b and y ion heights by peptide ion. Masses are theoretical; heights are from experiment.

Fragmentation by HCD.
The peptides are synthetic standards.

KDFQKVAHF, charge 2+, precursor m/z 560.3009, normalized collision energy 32
{166.086, 350} y1
{244.129, 263} b2
{303.145, 675} y2
{374.182, 313} y3
{438.740, 113} y7^2
{473.251, 150} y4
{477.761, 1000} b8^2
{496.253, 275} y8^2
{601.346, 300} y5
{647.351, 138} b5
{729.404, 213} y6
{746.420, 138} b6
{817.457, 288} b7
{876.473, 413} y7
{991.500, 600} y8

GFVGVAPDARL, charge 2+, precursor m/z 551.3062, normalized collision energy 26
{205.097, 440} b2
{286.164, 60} y5^2
{304.166, 180} b3
{321.682, 30} y6^2
{359.240, 220} y3
{361.187, 280} b4
{371.216, 10} y7^2
{449.261, 100} y9^2
{460.255, 140} b5
{474.267, 20} y4
{531.293, 100} b6
{571.320, 740} y5
{642.357, 910} y6
{741.425, 200} y7
{798.447, 1000} y8
{897.515, 130} y9

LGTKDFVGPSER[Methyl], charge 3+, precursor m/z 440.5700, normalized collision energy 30
{171.113, 50} b2
{189.135, 140} y1
{251.635, 360} y4^2
{280.145, 80} y5^2
{318.177, 50} y2
{405.209, 460} y3
{502.262, 440} y4
{515.282, 60} b5
{524.775, 30} y9^2
{559.283, 1000} y5
{603.809, 70} y11^2
{658.352, 110} y6
{662.351, 270} b6
{761.419, 30} b7
{805.420, 90} y7
{818.441, 30} b8
{920.447, 120} y8

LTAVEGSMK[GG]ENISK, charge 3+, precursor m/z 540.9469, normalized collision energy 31
{147.113, 350} y1
{215.139, 900} b2
{234.145, 1000} y2
{286.176, 70} b3
{347.229, 190} y3
{385.245, 50} b4
{416.730, 140} y6^2
{461.272, 380} y4
{482.250, 260} y7^2
{514.287, 30} b5
{525.766, 240} y8^2
{554.277, 450} y9^2
{590.314, 810} y5
{618.798, 750} y10^2
{658.341, 30} b7
{668.332, 800} y11^2
{703.851, 860} y12^2
{754.375, 690} y13^2
{832.452, 650} y6
{963.493, 380} y7
{1050.525, 320} y8
{1107.546, 980} y9
{1236.589, 690} y10
{1274.604, 40} b11
{1335.657, 80} y11